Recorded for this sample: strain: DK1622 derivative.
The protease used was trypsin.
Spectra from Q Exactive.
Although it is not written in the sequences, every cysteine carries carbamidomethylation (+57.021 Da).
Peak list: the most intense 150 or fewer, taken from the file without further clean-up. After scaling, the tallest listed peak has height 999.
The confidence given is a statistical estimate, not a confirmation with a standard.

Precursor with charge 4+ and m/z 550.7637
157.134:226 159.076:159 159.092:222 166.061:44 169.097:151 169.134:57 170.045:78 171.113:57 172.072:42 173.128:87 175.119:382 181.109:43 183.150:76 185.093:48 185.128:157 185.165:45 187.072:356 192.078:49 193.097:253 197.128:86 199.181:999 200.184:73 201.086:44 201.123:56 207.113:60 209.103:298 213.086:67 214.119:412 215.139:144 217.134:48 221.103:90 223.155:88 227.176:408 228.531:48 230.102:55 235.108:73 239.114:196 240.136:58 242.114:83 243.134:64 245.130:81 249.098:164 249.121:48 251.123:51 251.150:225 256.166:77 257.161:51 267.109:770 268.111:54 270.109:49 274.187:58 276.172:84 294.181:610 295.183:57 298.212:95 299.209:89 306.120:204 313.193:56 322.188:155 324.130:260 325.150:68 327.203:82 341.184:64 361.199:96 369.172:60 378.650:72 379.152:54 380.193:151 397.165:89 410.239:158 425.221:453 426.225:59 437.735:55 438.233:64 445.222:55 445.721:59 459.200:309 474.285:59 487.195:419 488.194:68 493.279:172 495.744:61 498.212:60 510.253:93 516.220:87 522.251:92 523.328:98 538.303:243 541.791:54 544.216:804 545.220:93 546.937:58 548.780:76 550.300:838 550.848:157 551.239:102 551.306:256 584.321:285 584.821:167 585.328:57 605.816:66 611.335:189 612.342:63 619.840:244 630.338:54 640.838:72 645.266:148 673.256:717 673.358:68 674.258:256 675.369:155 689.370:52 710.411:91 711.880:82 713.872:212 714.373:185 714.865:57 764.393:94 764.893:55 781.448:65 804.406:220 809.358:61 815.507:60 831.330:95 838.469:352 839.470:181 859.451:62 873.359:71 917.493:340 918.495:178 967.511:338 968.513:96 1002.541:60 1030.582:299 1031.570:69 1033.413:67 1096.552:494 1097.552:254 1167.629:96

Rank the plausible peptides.
HEGYGETGMAHLLEHLMFK
Assignment confidence: very strong

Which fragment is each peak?
ion	m/z
y2	294.18
y3	425.22
y4	538.30
y5	675.37
y6	804.41
y7	917.49
y8	1030.58
y9	1167.63
y9^2	584.32
y10^2	619.84
y12^2	713.87
y13^2	764.39
b2	267.11
b3	324.13
b4	487.20
b5	544.22
b6	673.26
b8	831.33
b10	1033.41
y2-H2O	276.17
y10-NH3^2	611.34
b2-H2O	249.10
b3-H2O	306.12
b7-H2O^2	378.65
a2	239.11
a4	459.20
a5	516.22
a6	645.27
internal TG	159.08
internal AH-CO	181.11
internal EG	187.07
internal AH	209.10
internal LE-CO	215.14
internal HL-CO	223.16
internal LE	243.13
internal LM	245.13
internal HL	251.15
internal AHL	322.19
internal LEH	380.19
internal GMAH	397.17
internal HLLE	493.28
b2 isotope	268.11
y2 isotope	295.18
b7-H2O^2 isotope	379.15
y3 isotope	426.23
b4 isotope	488.19
b5 isotope	545.22
y9^2 isotope	584.82
y9^2 2nd isotope	585.33
b6 isotope	674.26
y12^2 isotope	714.37
y13^2 isotope	764.89
y7 isotope	918.50
Further peaks fit a co-eluting peptide: LLAAAIEEGAVHLWR (3+), giving y1 175.12, b2 227.18, b3 298.21, y2 361.20, y3 474.29, y5 710.41, y6 781.45, y7 838.47, y8 967.51, y9 1096.55